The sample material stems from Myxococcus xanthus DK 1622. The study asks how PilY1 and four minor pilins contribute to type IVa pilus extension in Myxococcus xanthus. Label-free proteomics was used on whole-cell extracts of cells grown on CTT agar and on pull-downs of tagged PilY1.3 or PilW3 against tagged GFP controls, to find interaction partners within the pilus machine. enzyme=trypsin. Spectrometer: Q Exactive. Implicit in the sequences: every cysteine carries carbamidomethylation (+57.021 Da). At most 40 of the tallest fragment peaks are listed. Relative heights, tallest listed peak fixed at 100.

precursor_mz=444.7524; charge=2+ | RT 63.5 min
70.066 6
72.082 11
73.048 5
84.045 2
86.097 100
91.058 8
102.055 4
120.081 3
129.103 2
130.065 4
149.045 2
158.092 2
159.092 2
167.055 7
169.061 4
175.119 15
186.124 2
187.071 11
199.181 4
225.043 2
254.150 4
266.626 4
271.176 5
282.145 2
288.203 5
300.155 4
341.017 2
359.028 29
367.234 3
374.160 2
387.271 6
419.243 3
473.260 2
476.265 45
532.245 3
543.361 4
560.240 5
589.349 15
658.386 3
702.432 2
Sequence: EGLIGMLR (confidence 99%)
Precursor error: +0.4 ppm | Bond coverage: 6 of 7 | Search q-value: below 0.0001 | Protein: Response regulator/chemotaxis protein CheW (MXAN_6032, Q1CZK6) | Location: 245-252 | Protein's organism: Myxococcus xanthus | Residues the ladder does not order: E1-G2
Interpreted peaks: Imm-E-H2O 84.045, Imm-L/I 86.097, a1 102.055, y1-NH3 158.092, b2-H2O 169.061, y1 175.119, b2 187.071, y2-NH3 271.176, b3-H2O 282.145, y2 288.203, b3 300.155, y3 419.243, y4 476.265, y5 589.349, y6 702.432
Looks chimeric with: RCGWLDGVVLR, charge 3, m/z 444.24; its peaks: b3 374.160, y3 387.271, y5 543.361, b4 560.240, y6 658.386